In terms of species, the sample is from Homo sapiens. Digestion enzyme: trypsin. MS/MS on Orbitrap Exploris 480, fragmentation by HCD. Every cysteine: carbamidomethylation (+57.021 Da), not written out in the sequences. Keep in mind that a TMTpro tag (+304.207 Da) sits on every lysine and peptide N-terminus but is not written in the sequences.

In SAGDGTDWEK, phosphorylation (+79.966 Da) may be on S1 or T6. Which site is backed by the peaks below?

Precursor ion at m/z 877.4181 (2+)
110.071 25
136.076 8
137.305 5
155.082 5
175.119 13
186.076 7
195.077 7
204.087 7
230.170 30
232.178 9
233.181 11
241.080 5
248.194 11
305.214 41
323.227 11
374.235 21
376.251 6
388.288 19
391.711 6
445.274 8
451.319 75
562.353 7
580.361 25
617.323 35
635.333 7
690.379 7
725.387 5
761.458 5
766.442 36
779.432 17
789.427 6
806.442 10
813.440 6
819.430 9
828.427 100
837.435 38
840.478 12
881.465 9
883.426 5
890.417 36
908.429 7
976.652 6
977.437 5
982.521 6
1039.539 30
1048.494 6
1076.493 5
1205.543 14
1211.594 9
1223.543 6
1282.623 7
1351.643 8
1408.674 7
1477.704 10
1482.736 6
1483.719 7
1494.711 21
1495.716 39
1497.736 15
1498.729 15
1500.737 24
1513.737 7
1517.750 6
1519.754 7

S[Phospho]AGDGTDWEK, modified at S1. Ion evidence (y6 at 1039.539, y8 at 1211.594 and y9 at 1282.623) fits S1, not T6.

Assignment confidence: almost certain
Peak labels:
ion	m/z
tag ion	305.21
b2-H3PO4	445.27
y1	451.32
y2-H2O	562.35
y2	580.36
b4-H3PO4	617.32
y3	766.44
precursor-H3PO4^2	828.43
y4	881.47
b7-H3PO4	890.42
y5	982.52
y6	1039.54
b8-H3PO4	1076.49
b9-H3PO4	1205.54
y8	1211.59
y9	1282.62